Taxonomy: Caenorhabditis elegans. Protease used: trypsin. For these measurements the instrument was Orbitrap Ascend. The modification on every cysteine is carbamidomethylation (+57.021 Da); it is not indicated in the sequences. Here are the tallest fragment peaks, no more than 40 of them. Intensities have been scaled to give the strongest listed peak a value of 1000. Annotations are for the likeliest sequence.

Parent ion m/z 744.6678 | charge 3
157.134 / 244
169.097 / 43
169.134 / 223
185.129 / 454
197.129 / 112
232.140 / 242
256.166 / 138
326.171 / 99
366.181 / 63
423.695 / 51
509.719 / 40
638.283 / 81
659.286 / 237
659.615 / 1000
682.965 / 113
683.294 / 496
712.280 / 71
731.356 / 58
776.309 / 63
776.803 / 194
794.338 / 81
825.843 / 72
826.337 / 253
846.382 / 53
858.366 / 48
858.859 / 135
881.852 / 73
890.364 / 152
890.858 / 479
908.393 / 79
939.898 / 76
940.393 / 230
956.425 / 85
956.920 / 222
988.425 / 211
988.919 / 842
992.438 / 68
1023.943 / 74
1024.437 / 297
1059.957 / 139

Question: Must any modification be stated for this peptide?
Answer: Yes, list oxidation on M10 and deamidation on N14.

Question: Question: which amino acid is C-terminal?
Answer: R, that is, arginine.

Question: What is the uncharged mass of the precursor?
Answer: That works out to 2230.982 Da: (m/z − 1.00728) × 3.

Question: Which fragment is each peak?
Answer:
mz,ion
157.13,a2
169.10,int(AP)
169.13,int(PV-28)
185.13,b2
197.13,int(PV)
232.14,y2
256.17,b3
326.17,int(PVE)
366.18,y6^2
423.70,y7^2
509.72,y9^2
659.62,y17^3
683.29,y18^3
712.28,y12^2
731.36,y6
776.80,y13^2
794.34,y14-64^2
826.34,y14^2
846.38,y7
858.86,y15-64^2
881.85,y15-18^2
890.86,y15^2
908.39,y16-64^2
940.39,y16^2
956.92,y17-64^2
988.92,y17^2
992.44,y18-64^2
1024.44,y18^2
1059.96,y19^2

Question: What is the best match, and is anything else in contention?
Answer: LAAPVEVEEM[+15.9949]EGDN[+0.9840]NRNDGR, probable